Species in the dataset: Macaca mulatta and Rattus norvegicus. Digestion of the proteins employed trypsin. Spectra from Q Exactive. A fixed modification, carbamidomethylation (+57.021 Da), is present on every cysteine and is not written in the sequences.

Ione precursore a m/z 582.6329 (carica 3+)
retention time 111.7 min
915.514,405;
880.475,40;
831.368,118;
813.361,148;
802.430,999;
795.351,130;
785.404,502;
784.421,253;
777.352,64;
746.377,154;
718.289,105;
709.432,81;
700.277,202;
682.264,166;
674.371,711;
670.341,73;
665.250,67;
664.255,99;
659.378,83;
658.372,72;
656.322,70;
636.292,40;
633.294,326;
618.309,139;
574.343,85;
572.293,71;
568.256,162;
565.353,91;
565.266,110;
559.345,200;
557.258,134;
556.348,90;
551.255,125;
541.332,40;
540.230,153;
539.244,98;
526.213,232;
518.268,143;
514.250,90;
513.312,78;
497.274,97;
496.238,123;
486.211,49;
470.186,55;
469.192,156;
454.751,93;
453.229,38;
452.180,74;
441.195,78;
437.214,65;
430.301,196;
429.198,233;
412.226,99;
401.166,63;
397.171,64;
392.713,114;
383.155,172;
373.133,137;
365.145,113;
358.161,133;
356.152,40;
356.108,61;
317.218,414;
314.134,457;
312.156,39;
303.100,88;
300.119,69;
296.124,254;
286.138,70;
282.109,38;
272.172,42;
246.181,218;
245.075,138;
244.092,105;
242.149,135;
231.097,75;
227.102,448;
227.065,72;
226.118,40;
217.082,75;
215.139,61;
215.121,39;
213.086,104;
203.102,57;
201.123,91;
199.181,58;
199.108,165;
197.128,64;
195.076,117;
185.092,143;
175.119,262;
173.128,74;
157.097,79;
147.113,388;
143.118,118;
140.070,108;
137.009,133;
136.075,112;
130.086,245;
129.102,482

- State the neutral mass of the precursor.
  1744.877 Da, which is the difference m/z − 1.00728 multiplied by 3.

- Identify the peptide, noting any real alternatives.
  #1 ETSPESSLIQDEIAVK (99%)

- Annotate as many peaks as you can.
  y(1)-H2O: 129.10
y(1)-NH3: 130.09
y(1): 147.11
a(2): 203.10
b(2)-H2O: 213.09
b(2): 231.10
y(2): 246.18
int(TSP): 286.14
int(SPE-H2O): 296.12
b(3)-H2O: 300.12
int(SPE): 314.13
y(3): 317.22
int(DEI): 358.16
int(QDE): 373.13
y(7)-H2O^2: 392.71
b(4)-H2O: 397.17
int(SPES): 401.17
int(DEIA): 429.20
y(4): 430.30
int(PESSL): 514.25
b(5)-H2O: 526.21
y(5)-H2O: 541.33
y(5): 559.35
y(6): 674.37
b(7)-H2O: 700.28
b(7): 718.29
y(7)-H2O: 784.42
y(7)-NH3: 785.40
y(7): 802.43
b(8)-H2O: 813.36
b(8): 831.37
y(8): 915.51

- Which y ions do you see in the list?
  y1, y2, y3, y4, y5, y6, y7 and y8.

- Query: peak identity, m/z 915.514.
  m/z: 915.514 | Ion: y(8) | Description: the last 8 residues (IQDEIAVK), charge 1+